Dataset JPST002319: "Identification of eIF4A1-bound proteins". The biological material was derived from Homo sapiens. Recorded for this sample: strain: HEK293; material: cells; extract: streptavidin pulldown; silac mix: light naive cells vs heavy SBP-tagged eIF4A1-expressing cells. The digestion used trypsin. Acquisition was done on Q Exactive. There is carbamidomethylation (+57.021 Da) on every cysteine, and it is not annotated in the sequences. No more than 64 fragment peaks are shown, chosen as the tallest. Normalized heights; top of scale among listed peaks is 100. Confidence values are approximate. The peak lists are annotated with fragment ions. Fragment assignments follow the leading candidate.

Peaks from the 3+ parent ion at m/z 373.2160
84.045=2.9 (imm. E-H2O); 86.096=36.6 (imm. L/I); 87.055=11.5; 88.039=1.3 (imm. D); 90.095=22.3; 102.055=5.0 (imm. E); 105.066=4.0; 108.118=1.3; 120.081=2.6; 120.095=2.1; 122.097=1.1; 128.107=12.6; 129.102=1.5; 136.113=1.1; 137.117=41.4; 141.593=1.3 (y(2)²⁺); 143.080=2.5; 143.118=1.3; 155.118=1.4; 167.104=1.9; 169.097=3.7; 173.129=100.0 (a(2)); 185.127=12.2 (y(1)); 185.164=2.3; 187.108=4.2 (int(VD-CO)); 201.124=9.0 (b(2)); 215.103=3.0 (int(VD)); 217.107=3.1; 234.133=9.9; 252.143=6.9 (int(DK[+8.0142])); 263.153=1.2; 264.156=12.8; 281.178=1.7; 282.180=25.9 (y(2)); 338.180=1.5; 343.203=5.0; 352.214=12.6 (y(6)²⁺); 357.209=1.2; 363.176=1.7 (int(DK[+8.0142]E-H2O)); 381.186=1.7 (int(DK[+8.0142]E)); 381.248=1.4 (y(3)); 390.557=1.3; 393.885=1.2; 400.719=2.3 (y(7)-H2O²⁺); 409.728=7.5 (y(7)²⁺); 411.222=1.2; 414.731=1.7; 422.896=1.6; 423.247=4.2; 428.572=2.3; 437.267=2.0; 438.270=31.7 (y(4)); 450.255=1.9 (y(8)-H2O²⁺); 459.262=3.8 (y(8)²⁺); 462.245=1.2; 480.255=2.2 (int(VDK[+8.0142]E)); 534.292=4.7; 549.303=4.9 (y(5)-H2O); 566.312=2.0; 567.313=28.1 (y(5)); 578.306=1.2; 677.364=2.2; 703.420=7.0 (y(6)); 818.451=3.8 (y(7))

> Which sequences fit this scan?
SIVDK[+8.0142]EGVPR[+10.0083], confident, 99%

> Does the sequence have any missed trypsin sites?
Zero missed sites.

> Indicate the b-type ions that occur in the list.
b2.

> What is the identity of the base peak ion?
Assignment for m/z 173.129: a(2), i.e. the first 2 residues (SI), charge 1+, minus CO.

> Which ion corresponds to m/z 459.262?
Ion y(8)²⁺ is the peak at m/z 459.262: the last 8 residues (VDKEGVPR), charge 2+.